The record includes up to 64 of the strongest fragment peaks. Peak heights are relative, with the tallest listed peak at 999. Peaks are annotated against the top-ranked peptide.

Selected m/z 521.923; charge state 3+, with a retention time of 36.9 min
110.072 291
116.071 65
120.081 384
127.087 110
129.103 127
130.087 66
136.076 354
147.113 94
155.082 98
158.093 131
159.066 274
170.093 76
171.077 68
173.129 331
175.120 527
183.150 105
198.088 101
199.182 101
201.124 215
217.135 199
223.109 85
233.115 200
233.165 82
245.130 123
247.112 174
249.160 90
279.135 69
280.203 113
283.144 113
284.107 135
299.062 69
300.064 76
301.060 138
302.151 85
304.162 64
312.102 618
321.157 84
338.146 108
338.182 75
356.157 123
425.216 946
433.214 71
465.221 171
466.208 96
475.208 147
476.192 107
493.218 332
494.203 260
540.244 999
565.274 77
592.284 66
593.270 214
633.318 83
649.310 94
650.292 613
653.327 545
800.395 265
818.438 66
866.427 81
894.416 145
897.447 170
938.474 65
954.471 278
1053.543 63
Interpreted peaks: y1 175.120, y2 338.182, y3 425.216, y4 540.244, y5 653.327, y6 800.395, y7 897.447, y8 954.471, y9 1053.543, y1-NH3 158.093, y2-NH3 321.157, b2-H2O 198.088, b4-H2O 356.157, b5-H2O 493.218, b5-NH3 494.203, b5-H2O 2+ 247.112, b6-H2O 592.284, b6-NH3 593.270, b7-H2O 649.310, b7-NH3 650.292, b9-NH3 894.416, internal GP-CO 127.087, internal GP 155.082, internal PF-CO 217.135, internal PF 245.130, internal GPF 302.151, imm H 110.072, imm F 120.081, imm Y 136.076
Call: QSASHVGPFIDSYR, very high
Theoretical neutral mass: 1562.7478 Da
Matched intensity: 64%
Protein match: DNA-(apurinic or apyrimidinic site) endonuclease 2 (APEX2, Q9UBZ4)
Organism: Homo sapiens
Precursor neutral mass: 1562.747 Da
Order not fixed by the main ion series: Q1-H5

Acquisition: The sample was prepared from Homo sapiens. The peptide ions were fragmented by HCD.